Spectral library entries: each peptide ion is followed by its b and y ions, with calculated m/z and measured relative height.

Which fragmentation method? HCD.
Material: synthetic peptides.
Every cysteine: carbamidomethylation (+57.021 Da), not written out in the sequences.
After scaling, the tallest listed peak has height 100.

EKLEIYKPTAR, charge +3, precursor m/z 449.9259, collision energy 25
222.632 9 y4++
286.679 2 y5++
347.204 1 y3
368.211 2 y6++
424.753 4 y7++
444.257 100 y4
489.274 5 y8++
545.816 18 y9++
572.352 2 y5
609.864 1 y10++
735.415 1 y6

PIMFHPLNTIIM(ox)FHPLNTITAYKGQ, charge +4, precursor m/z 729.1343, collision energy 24
147.076 12 y1
211.144 25 b2
334.174 12 y6++
418.728 25 b7++
526.273 12 b9++
566.293 12 y5
603.330 12 y11++
626.312 25 b5
667.341 100 y6
712.037 38 b18+++
763.408 25 y20+++
783.415 12 b20+++
875.453 38 y15++
901.798 62 y23+++
939.492 25 y24+++
1039.541 25 y18++
1067.552 50 b18++

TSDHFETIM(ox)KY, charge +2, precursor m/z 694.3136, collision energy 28
182.081 8 y1
189.087 6 b2
304.114 3 b3
310.176 90 y2
409.669 2 b7++
441.173 38 b4
457.212 43 y3
466.211 3 b8++
539.729 4 b9++
542.760 43 y8++
588.241 39 b5
600.274 22 y9++
603.777 18 b10++
643.790 16 y10++
671.343 22 y5
717.284 47 b6
818.332 55 b7
931.416 68 b8
947.454 36 y7
1078.451 100 b9
1084.513 9 y8
1199.540 3 y9
1206.546 4 b10

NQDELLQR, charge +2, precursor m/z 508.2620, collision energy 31
175.119 25 y1
243.109 28 b2
303.178 34 y2
358.136 6 b3
416.262 48 y3
451.241 3 y7++
487.178 5 b4
529.346 33 y4
600.262 1 b5
658.388 41 y5
773.415 100 y6
901.474 3 y7

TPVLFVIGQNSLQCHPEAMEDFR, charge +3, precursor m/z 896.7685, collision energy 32
175.119 43 y1
199.108 32 b2
298.176 55 b3
322.187 100 y2
411.260 33 b4
437.214 8 y3
558.329 18 b5
566.257 6 y4
657.397 13 b6
768.334 8 y6
810.351 7 y13++
867.372 6 y14++
959.912 36 y16++
994.430 78 y8
1016.454 30 y17++
1065.988 11 y18++
1131.489 21 y9
1139.523 15 y19++
1196.065 7 y20++
1291.519 16 y10
1419.578 10 y11

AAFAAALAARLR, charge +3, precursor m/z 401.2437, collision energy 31
143.081 18 b2
175.119 15 y1
288.203 2 y2
290.150 13 b3
293.693 2 y5++
350.235 5 y6++
361.187 4 b4
385.753 16 y7++
421.272 71 y8++
456.791 100 y9++
515.341 3 y4
530.325 86 y10++
565.843 18 y11++
586.378 6 y5
699.462 4 y6
770.500 4 y7
841.537 2 y8
912.574 1 y9

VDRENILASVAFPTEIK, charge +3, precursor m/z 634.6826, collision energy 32
147.113 6 y1
260.197 12 y2
294.174 7 y5++
307.648 2 b5++
364.190 10 b6++
367.708 4 y6++
389.239 6 y3
420.732 8 b7++
456.251 6 b8++
490.287 6 y4
499.767 6 b9++
587.340 100 y5
588.337 31 y11++
614.289 29 b5
727.373 90 b6
734.408 65 y6
805.445 93 y7
840.457 27 b7
904.514 13 y8
911.495 23 b8
991.546 26 y9
998.527 26 b9
1062.583 22 y10
1097.595 5 b10
1168.632 8 b11
1175.667 2 y11
1315.700 2 b12